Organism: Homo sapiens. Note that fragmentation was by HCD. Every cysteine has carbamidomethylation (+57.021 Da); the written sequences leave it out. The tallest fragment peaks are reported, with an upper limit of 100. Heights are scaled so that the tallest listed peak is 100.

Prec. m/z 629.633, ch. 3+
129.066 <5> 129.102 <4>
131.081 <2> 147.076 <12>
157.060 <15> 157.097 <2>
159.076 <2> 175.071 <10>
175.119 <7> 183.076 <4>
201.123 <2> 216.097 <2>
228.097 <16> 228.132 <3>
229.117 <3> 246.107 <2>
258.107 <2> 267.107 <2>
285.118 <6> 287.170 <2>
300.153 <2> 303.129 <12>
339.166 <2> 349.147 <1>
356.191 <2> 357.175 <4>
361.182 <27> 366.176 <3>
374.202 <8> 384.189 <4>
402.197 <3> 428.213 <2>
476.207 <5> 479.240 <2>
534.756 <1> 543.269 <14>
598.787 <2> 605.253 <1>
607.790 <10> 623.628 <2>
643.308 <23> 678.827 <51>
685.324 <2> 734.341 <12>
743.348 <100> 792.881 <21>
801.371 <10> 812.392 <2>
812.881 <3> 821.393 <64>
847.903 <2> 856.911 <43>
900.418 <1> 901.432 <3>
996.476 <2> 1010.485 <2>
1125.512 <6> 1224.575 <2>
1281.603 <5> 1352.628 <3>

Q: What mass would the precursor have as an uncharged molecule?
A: Evaluating 3 × (m/z − 1.00728) gives 1885.877 Da.

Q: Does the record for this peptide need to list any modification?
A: None.

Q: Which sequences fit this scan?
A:
#1 SSAGVEAAEQRPVEDGER 99%

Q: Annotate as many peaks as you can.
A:
175.119 → y1
361.182 → y3
476.207 → y4
605.253 → y5
801.371 → y7
479.240 → y8^2
543.269 → y9^2
607.790 → y10^2
643.308 → y11^2
678.827 → y12^2
743.348 → y13^2
792.881 → y14^2
821.393 → y15^2
856.911 → y16^2
175.071 → b2
246.107 → b3
303.129 → b4
402.197 → b5
598.787 → y10-H2O^2
734.341 → y13-H2O^2
812.392 → y15-H2O^2
812.881 → y15-NH3^2
847.903 → y16-H2O^2
157.060 → b2-H2O
228.097 → b3-H2O
285.118 → b4-H2O
384.189 → b5-H2O
534.756 → b11-H2O^2
147.076 → a2
374.202 → a5
623.628 → p-H2O^3
129.066 → internal AG
129.102 → internal GV-CO
131.081 → internal SA-CO
157.097 → internal GV
159.076 → internal SA
201.123 → internal VE-CO
216.097 → internal SAG
228.132 → internal AGV
229.117 → internal VE
258.107 → internal EQ
300.153 → internal VEA
357.175 → internal AGVE

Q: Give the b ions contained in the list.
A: b2, b3, b4 and b5.

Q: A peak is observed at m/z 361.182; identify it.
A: At m/z 361.182: y3, corresponding to the last 3 residues (GER), charge 1+.

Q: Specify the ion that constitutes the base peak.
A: m/z 743.348 is identified as y13^2, representing the last 13 residues (EAAEQRPVEDGER), charge 2+.